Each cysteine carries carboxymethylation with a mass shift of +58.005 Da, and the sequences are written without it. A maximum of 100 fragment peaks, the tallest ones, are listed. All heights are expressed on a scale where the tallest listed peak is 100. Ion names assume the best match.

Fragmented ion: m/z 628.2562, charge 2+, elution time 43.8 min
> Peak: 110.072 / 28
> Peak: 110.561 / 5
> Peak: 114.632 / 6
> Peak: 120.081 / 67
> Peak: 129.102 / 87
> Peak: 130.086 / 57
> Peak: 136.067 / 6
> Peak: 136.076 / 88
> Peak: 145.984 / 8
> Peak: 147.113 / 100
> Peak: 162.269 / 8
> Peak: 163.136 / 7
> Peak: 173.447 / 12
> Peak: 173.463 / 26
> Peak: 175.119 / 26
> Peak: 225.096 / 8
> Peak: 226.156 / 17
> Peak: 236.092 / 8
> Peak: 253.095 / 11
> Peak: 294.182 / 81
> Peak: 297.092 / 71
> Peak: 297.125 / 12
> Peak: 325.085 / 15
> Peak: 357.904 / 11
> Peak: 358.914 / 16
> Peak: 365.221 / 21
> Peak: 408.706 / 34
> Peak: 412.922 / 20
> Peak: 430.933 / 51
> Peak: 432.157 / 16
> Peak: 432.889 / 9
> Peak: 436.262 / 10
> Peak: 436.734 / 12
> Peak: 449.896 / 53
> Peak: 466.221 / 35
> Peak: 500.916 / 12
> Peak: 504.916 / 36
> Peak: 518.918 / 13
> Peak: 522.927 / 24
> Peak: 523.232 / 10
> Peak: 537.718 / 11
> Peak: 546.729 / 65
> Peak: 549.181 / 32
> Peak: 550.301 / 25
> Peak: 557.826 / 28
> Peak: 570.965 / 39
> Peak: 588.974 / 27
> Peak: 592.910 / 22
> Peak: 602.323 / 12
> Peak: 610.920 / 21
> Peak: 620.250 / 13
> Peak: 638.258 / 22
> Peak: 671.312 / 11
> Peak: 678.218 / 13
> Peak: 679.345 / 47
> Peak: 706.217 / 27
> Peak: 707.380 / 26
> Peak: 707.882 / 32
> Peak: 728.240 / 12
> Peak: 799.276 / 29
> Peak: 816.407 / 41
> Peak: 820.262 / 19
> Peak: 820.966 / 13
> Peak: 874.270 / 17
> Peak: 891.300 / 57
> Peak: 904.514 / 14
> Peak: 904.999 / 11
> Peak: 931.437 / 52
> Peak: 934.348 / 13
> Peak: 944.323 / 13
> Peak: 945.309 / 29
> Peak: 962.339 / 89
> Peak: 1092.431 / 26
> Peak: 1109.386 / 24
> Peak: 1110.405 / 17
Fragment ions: 147.113 is y1, 294.182 is y2, 365.221 is y3, 436.262 is y4, 550.301 is y5, 679.345 is y6, 816.407 is y7, 408.706 is y7++, 931.437 is y8, 466.221 is y8++, 546.729 is y9++, 325.085 is b2, 706.217 is b5, 820.262 is b6, 891.300 is b7, 962.339 is b8, 129.102 is y1-H2O, 130.086 is y1-NH3, 537.718 is y9-H2O++, 874.270 is b7-NH3, 944.323 is b8-H2O, 945.309 is b8-NH3, 297.092 is a2, 934.348 is a8, 253.095 is int DH, 110.072 is H immonium, 120.081 is F immonium, 136.076 is Y immonium
Hits:
#1 YCDHENAAFK (0.99)
Mods: only the fixed ones
Elemental formula: C54H74N14O19S
Precursor error: +0.2 ppm
Intensity explained: 58%
Bond coverage: 9 of 9
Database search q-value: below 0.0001
Observed mass: 1254.498 Da

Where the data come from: Sample origin: Homo sapiens. Sample details: material: immortalized podocytes, streptavidin pulldown; treatment: BioID bait Cdc42; genotype: wild type. Proteolysis: trypsin. The data come from Orbitrap Fusion.